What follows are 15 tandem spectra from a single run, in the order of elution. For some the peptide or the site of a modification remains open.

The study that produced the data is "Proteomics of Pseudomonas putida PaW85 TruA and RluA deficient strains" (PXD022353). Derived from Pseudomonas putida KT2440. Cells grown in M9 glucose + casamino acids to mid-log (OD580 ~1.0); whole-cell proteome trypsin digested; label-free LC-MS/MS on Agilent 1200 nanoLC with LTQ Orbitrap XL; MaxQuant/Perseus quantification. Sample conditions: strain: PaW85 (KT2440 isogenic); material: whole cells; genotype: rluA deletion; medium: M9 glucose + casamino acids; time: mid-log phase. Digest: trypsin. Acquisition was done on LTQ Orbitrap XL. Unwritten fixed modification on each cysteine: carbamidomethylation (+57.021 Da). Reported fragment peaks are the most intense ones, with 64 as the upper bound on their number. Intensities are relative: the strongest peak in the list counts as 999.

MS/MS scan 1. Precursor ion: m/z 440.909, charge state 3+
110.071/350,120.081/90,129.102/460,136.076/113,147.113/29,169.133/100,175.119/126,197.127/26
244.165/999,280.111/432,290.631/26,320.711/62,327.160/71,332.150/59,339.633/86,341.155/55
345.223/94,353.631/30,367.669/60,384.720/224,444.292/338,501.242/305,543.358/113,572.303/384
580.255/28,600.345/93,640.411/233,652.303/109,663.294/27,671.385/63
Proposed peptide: HRDGNTPVVLGR 99%
Share of listed intensity explained: 29%
Protein's organism: Pseudomonas putida
Precursor neutral mass: 1319.705 Da
Annotated peaks:
175.119  y(1)
345.223  y(3)
444.292  y(4)
543.358  y(5)
640.411  y(6)
320.711  y(6)(2+)
580.255  b(5)
290.631  b(5)(2+)
341.155  b(6)(2+)
663.294  b(6)-H2O
332.150  b(6)-H2O(2+)
110.071  imm(H)

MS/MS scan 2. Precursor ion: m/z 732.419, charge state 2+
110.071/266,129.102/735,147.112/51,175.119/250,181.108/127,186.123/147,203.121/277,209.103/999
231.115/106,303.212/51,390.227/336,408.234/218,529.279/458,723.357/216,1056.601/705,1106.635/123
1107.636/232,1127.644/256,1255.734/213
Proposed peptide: HAKAPIVAISGSNAK 90%
Share of listed intensity explained: 68%
Protein's organism: Pseudomonas putida
Precursor neutral mass: 1462.823 Da
Annotated peaks:
147.112  y(1)
1056.601  y(11)
1127.644  y(12)
1255.734  y(13)
209.103  b(2)
408.234  b(4)
129.102  y(1)-H2O
390.227  b(4)-H2O
181.108  a(2)
110.071  imm(H)

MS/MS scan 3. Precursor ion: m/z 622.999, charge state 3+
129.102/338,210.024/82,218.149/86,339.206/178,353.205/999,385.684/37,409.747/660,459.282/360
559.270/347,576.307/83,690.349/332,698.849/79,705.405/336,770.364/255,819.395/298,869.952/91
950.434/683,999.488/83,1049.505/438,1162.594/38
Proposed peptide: KGITAPHLVMENGSGLSR 90%
Share of listed intensity explained: 76%
Protein's organism: Pseudomonas putida
Precursor neutral mass: 1865.975 Da
Annotated peaks:
576.307  y(6)
690.349  y(7)
819.395  y(8)
950.434  y(9)
1049.505  y(10)
1162.594  y(11)
698.849  y(13)(2+)
869.952  y(17)(2+)
705.405  b(7)
353.205  b(7)(2+)
409.747  b(8)(2+)
459.282  b(9)(2+)

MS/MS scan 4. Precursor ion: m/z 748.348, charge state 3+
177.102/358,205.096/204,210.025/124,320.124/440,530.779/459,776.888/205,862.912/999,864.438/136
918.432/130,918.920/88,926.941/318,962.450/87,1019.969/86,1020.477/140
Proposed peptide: GFDAQGDTYLDGVRDTGAQTR 90%
Share of listed intensity explained: 91%
Protein's organism: Pseudomonas putida
Precursor neutral mass: 2242.022 Da
Annotated peaks:
530.779  y(10)(2+)
776.888  y(14)(2+)
862.912  y(16)(2+)
926.941  y(17)(2+)
962.450  y(18)(2+)
1019.969  y(19)(2+)
205.096  b(2)
320.124  b(3)
918.432  y(17)-NH3(2+)
177.102  a(2)
1020.477  y(19)(2+) isotope

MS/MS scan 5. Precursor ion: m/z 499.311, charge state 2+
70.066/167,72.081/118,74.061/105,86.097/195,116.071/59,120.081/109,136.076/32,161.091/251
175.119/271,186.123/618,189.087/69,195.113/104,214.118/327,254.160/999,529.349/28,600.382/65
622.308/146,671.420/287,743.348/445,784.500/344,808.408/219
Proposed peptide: NVIAAGLIAR 50%; else NVIAAGLLAR 50%
Precursor neutral mass: 996.607 Da
Annotated peaks for the leading candidate:
175.119  y(1)
529.349  y(5)
600.382  y(6)
671.420  y(7)
784.500  y(8)
214.118  b(2)
186.123  a(2)
72.081  imm(V)
86.097  imm(L/I)

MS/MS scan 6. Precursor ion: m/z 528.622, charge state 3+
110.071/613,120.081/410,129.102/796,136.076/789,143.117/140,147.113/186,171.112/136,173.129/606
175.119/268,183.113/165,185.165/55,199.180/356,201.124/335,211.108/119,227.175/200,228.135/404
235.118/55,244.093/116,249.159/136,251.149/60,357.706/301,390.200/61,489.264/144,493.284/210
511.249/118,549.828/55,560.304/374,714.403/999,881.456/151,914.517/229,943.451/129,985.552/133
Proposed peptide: LNEELASLPQWKR 99%
Share of listed intensity explained: 31%
Protein's organism: Pseudomonas putida
Precursor neutral mass: 1582.844 Da
Annotated peaks:
175.119  y(1)
714.403  y(5)
357.706  y(5)(2+)
914.517  y(7)
985.552  y(8)
493.284  y(8)(2+)
549.828  y(9)(2+)
228.135  b(2)
211.108  b(2)-NH3

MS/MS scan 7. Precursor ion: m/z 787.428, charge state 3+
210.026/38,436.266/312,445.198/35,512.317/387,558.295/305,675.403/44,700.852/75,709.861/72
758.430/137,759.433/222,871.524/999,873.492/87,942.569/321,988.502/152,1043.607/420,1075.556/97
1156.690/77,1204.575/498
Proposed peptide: ERILPTYDSELTAPVAESLKK 90%
Share of listed intensity explained: 83%
Precursor neutral mass: 2359.262 Da
Annotated peaks:
675.403  y(6)
871.524  y(8)
436.266  y(8)(2+)
942.569  y(9)
1043.607  y(10)
1156.690  y(11)
512.317  b(4)
873.492  b(7)
988.502  b(8)
1075.556  b(9)
1204.575  b(10)
709.861  b(12)(2+)
700.852  b(12)-H2O(2+)

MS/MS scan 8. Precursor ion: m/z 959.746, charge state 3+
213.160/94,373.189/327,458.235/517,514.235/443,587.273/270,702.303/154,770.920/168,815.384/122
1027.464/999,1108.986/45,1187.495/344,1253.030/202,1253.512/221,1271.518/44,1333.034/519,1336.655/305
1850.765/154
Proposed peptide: LVCMSAFRAPDDDQDEPDLDEPADR 90%
Share of listed intensity explained: 89%
Protein's organism: Pseudomonas putida
Precursor neutral mass: 2876.216 Da
Annotated peaks:
458.235  y(4)
587.273  y(5)
702.303  y(6)
815.384  y(7)
1027.464  y(9)
514.235  y(9)(2+)
1271.518  y(11)
1187.495  y(21)(2+)
1253.030  y(22)(2+)
1333.034  y(23)(2+)
213.160  b(2)
373.189  b(3)
1850.765  b(16)
1253.512  y(11)-H2O

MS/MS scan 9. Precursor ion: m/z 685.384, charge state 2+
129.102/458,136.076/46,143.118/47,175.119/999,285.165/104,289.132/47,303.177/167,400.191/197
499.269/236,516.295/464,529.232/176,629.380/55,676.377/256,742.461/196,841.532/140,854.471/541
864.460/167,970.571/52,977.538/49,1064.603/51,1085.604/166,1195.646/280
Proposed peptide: AGRDEVLLPLMR 99%
Share of listed intensity explained: 81%
Protein's organism: Pseudomonas putida
Precursor neutral mass: 1368.753 Da
Annotated peaks:
175.119  y(1)
516.295  y(4)
629.380  y(5)
742.461  y(6)
841.532  y(7)
970.571  y(8)
1085.604  y(9)
285.165  b(3)
400.191  b(4)
529.232  b(5)
854.471  b(8)
1064.603  b(10)
1195.646  b(11)
289.132  y(2)-NH3
499.269  y(4)-NH3
676.377  p-H2O(2+)

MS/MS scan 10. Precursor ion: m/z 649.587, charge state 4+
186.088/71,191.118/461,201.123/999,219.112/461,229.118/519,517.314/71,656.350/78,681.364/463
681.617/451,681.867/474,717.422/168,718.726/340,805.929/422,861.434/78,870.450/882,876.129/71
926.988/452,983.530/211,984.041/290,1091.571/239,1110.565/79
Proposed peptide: VEGQSELIEAEVVKDHDSLTGLAR 90%
Share of listed intensity explained: 58%
Protein's organism: Pseudomonas putida
Precursor neutral mass: 2594.319 Da
Annotated peaks:
517.314  y(5)
717.422  y(7)
656.350  y(12)(2+)
805.929  y(15)(2+)
870.450  y(16)(2+)
926.988  y(17)(2+)
983.530  y(18)(2+)
1091.571  y(20)(2+)
229.118  b(2)
861.434  y(16)-H2O(2+)
201.123  a(2)
186.088  int GQ

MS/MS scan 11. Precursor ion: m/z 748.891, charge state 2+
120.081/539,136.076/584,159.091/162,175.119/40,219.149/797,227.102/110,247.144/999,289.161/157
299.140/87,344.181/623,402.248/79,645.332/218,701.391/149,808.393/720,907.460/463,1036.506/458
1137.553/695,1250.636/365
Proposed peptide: VFLTEVYNEIGGR 99%
Share of listed intensity explained: 93%
Protein's organism: Pseudomonas putida
Precursor neutral mass: 1495.767 Da
Annotated peaks:
175.119  y(1)
289.161  y(3)
402.248  y(4)
645.332  y(6)
808.393  y(7)
907.460  y(8)
1036.506  y(9)
1137.553  y(10)
1250.636  y(11)
247.144  b(2)
219.149  a(2)
344.181  int LTE
120.081  imm(F)
136.076  imm(Y)

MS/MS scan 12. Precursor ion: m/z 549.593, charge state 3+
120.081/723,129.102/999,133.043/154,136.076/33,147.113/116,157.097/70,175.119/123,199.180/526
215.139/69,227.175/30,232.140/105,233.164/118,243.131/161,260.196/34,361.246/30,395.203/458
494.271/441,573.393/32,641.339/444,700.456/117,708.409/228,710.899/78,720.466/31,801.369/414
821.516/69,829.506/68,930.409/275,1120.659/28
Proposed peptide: MASNSLLECFVYGR 99%
Share of listed intensity explained: 62%
Protein's organism: Pseudomonas putida
Precursor neutral mass: 1645.757 Da
Annotated peaks:
175.119  y(1)
232.140  y(2)
395.203  y(3)
494.271  y(4)
641.339  y(5)
801.369  y(6)
930.409  y(7)
199.180  int LL-CO
227.175  int LL
120.081  imm(F)
133.043  imm(C(cam))
136.076  imm(Y)

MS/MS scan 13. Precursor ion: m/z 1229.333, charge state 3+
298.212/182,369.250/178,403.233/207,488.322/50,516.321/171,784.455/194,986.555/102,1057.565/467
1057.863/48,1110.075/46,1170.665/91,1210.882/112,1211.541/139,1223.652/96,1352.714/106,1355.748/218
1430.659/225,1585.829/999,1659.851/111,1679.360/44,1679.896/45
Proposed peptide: ILAAFPEQLGAEKQVGDHLAELGQLATTPEANIIK 60%
Precursor neutral mass: 3684.977 Da
Annotated peaks:
784.455  y(7)
986.555  y(9)
1170.665  y(11)
1355.748  y(13)
1223.652  y(23)(2+)
1585.829  y(30)(2+)
298.212  b(3)
369.250  b(4)
516.321  b(5)
488.322  a(5)
403.233  int LAAF

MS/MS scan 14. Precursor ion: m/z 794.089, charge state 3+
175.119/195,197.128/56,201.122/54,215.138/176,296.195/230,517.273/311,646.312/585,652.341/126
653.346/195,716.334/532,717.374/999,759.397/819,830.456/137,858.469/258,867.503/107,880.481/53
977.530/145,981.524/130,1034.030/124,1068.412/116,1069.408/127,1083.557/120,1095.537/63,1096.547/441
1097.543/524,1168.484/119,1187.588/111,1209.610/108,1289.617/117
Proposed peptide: LTVMAEAHKLVEEAVIEAAAER 90%
Share of listed intensity explained: 62%
Protein's organism: Pseudomonas putida
Precursor neutral mass: 2379.245 Da
Annotated peaks:
175.119  y(1)
517.273  y(5)
646.312  y(6)
759.397  y(7)
858.469  y(8)
1187.588  y(11)
1034.030  y(19)(2+)
1083.557  y(20)(2+)
215.138  b(2)
981.524  b(9)
197.128  b(2)-H2O
296.195  b(3)-H2O
653.346  b(12)-NH3(2+)
717.374  b(13)-H2O(2+)
201.122  int TV

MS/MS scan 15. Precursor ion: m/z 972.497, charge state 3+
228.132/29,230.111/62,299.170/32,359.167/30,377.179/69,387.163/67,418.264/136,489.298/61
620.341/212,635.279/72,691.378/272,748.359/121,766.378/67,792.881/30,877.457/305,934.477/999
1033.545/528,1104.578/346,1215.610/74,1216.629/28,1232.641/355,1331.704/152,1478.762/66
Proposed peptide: EAGFFTISGNLATQFVQAVGWAMASAIK 90%
Share of listed intensity explained: 99%
Precursor neutral mass: 2914.469 Da
Annotated peaks:
418.264  y(4)
489.298  y(5)
620.341  y(6)
691.378  y(7)
877.457  y(8)
934.477  y(9)
1033.545  y(10)
1104.578  y(11)
1232.641  y(12)
1331.704  y(13)
1478.762  y(14)
766.378  b(7)
1215.610  y(12)-NH3
387.163  b(4)-H2O
635.279  b(6)-H2O
748.359  b(7)-H2O
230.111  a(3)
228.132  int NL
299.170  int NLA
359.167  int TQF-H2O
377.179  int TQF